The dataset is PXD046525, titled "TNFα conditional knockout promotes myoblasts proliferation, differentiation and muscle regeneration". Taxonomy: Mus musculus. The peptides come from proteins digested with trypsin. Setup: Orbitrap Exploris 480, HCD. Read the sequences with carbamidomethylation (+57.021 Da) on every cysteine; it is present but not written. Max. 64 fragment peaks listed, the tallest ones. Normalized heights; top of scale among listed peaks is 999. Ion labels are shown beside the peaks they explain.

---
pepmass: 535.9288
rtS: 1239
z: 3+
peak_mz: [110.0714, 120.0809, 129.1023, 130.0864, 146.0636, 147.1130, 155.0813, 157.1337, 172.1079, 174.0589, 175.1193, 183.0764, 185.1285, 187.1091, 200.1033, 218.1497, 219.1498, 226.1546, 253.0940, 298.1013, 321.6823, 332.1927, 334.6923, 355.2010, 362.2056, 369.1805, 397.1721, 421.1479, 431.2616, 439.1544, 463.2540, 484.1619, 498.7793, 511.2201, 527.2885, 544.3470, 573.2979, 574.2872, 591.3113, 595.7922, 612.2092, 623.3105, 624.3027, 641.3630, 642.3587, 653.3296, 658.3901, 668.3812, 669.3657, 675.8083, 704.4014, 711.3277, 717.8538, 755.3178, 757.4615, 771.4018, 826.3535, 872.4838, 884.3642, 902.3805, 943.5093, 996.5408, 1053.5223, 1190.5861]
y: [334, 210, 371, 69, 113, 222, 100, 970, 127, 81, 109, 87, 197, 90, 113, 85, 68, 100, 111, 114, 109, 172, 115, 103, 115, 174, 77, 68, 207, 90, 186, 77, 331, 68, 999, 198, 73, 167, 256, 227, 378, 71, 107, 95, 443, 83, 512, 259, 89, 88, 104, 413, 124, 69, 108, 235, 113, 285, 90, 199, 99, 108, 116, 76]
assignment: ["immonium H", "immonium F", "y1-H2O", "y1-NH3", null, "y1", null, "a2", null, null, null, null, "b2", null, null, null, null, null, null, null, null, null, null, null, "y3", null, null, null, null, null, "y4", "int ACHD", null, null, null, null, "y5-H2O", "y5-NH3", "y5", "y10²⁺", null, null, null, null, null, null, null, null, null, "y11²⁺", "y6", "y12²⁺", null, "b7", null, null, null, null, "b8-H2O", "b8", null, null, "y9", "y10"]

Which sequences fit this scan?
AIACHDSFIQTSQK (prob. 0.99)